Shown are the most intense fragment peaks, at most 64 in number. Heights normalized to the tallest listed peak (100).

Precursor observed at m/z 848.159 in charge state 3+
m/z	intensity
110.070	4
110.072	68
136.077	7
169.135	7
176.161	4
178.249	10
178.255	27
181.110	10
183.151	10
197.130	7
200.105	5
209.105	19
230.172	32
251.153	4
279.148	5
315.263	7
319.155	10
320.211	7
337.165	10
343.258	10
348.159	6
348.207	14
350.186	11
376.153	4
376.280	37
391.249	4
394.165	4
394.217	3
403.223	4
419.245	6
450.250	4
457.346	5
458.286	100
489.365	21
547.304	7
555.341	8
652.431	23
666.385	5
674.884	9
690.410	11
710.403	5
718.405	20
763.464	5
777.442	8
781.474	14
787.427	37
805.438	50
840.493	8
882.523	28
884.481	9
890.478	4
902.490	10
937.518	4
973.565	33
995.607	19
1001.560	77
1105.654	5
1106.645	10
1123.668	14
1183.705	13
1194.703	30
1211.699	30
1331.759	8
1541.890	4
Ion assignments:
376.280  y1
489.365  y2
652.431  y3
781.474  y4
882.523  y5
995.607  y6
1123.668  y7
1194.703  y8
1331.759  y9
666.385  y9^2+
343.258  b1
458.286  b2
555.341  b3
718.405  b4
805.438  b5
902.490  b6
1001.560  b7
1211.699  b9
674.884  b10^2+
710.403  b11^2+
763.464  y4-H2O
1105.654  y7-H2O
1106.645  y7-NH3
787.427  b5-H2O
884.481  b6-H2O
315.263  a1
690.410  a4
777.442  a5
973.565  a7
1183.705  a9
169.135  internal PV-CO
181.110  internal HA-CO
197.130  internal PV
200.105  internal AQ
209.105  internal HA
251.153  internal LH
337.165  internal HAQ
348.159  internal PYS
348.207  internal PLH
376.153  internal DPY
394.165  internal TEY
419.245  internal PLHA
450.250  internal LHAQ
547.304  internal PLHAQ
110.072  imm. H
136.077  imm. Y
230.172  cleaved tag
Sequences that fit:
#1 [+229.1629]-LDPYSPVPLHAQLTEYIK[+229.1629] (confidence 0.99)
PTMs: a TMT 6/10/11-plex tag on the N-terminus and a TMT 6/10/11-plex tag on K18 | Formula: C114[13C]8H190N24[15N]2O32 | Monoisotopic mass: 2541.4249 Da | Share of listed intensity explained: 87% | Cleavages seen: 16 of 17 | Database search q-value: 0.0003 | Protein: Transcriptional regulator, GntR family (Dhaf_4635, B8FXN5) | Position in protein: 3-20 | Residues the ladder does not order: P8-L9

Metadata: Derived from Desulfitobacterium hafniense DCB-2. The sample: strain: DCB-2; material: cells; extract: OFF-Gel peptide fraction; fraction: 05. The digesting enzyme was trypsin. Spectra were acquired by HCD fragmentation; the instrument was Orbitrap Fusion Lumos.